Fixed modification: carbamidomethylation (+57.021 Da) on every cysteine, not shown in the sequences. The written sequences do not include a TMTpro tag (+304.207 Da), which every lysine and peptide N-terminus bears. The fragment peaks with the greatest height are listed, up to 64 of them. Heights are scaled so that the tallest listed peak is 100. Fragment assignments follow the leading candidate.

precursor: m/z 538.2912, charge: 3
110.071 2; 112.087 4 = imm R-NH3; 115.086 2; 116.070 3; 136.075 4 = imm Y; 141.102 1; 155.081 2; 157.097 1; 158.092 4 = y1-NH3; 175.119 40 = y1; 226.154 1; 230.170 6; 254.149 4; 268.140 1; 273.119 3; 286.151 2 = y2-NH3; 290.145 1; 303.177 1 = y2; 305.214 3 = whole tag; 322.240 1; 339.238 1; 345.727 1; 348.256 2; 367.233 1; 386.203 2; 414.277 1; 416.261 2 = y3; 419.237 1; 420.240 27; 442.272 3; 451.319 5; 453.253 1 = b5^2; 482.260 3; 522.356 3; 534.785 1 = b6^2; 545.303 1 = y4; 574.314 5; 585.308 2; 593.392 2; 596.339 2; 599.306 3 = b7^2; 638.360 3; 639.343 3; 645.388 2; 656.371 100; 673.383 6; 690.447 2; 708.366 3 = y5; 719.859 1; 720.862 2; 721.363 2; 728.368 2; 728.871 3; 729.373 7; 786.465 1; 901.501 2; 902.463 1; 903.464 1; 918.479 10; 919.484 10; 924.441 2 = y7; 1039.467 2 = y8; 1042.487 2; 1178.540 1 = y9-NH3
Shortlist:
1. IRDSEYEIQR 99%
Molecular formula: C63[13C]7H114N18[15N]2O23 | Theoretical neutral mass: 1611.8541 Da | Precursor mass error: -1.5 ppm | Intensity explained: 23% | Bond coverage: 7 of 9 | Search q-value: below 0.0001 | Source protein: Centromere protein C (CENPC, Q03188) | Protein positions: 247-256 | Organism: Homo sapiens | Neutral mass: 1611.852 Da | Order not shown by the fragments: I1-R2, S4-E5
Probably co-isolated: DPGVLDR (2+), giving 290.145 [y2]; 574.314 [b3]; 656.371 [y6]; 673.383 [b4]; 786.465 [b5]

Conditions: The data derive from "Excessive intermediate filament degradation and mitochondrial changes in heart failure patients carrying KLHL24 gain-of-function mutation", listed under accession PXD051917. Organism(s): Homo sapiens. Proteolytic enzyme: trypsin. Spectra were recorded on Orbitrap Exploris 480 using HCD fragmentation.